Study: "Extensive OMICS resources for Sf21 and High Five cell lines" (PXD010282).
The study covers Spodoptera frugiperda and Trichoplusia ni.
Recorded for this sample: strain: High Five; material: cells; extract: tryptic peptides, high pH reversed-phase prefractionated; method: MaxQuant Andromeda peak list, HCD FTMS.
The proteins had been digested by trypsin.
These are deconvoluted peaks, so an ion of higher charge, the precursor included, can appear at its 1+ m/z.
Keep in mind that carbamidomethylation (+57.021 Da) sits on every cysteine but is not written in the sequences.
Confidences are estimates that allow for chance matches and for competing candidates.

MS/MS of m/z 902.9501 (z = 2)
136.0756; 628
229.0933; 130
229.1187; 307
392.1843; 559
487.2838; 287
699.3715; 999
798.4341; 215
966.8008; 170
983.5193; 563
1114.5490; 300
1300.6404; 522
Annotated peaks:
487.2838 y5
699.3715 y7 +PN[Deamidated]
798.4341 y8 +V
983.5193 y10 +AN
1114.5490 y11 +M
1300.6404 y12 +W
229.1187 b2 +DL
392.1843 b3 +Y
136.0756 imm. Y
Sequences that fit:
- DLYLWMANVPN[Deamidated]GPSVK (prob. 98%)
Formula: C83H125N19O24S | Error: -0.5 ppm | Bonds covered: 8 of 15 | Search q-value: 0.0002